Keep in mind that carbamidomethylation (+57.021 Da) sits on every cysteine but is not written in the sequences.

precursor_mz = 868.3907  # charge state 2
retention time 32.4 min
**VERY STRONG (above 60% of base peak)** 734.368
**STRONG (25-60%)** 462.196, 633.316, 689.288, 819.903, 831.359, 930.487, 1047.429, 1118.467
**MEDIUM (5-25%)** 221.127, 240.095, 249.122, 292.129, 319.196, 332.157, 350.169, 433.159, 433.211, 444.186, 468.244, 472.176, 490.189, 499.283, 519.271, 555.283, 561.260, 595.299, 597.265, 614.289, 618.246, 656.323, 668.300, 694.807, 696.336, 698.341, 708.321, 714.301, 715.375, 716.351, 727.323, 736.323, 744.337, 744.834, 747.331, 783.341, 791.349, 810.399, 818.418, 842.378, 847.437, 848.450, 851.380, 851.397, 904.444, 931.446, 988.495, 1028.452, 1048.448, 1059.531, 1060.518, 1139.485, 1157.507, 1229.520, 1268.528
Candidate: TFTTQET[Phospho]ITNAETAK
Probability: 0.75
Other contenders: TFTTQETIT[Phospho]NAETAK (prob. 0.25)
Too few site-determining ions to place the modification firmly.
Protein's organism: Homo sapiens | Precursor neutral mass: 1734.767 Da
Fragment annotation, taking the likeliest candidate: {"y7+": 734.368, "y9-H3PO4+": 930.487, "y6+": 633.316, "y10-H3PO4+": 1059.531, "b6+": 708.321, "b8-H3PO4+": 904.444, "y5+": 519.271, "b7-H3PO4+": 791.349, "a2+": 221.127, "b3-H2O+": 332.157, "y9+": 1028.452, "y10+": 1157.507, "b3+": 350.169, "y3+": 319.196, "b4-H2O+": 433.211, "b2+": 249.122, "y7-H2O+": 716.351, "y13++ M+1": 744.834, "b5-H2O+": 561.260, "y8+": 847.437, "y10-H2O+": 1139.485, "y11-NH3+": 1268.528, "y13++": 744.337}

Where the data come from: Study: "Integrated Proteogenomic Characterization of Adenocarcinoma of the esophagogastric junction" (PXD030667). The biological material was derived from Homo sapiens. The proteins had been digested by trypsin. What were the spectra measured on? autoflex.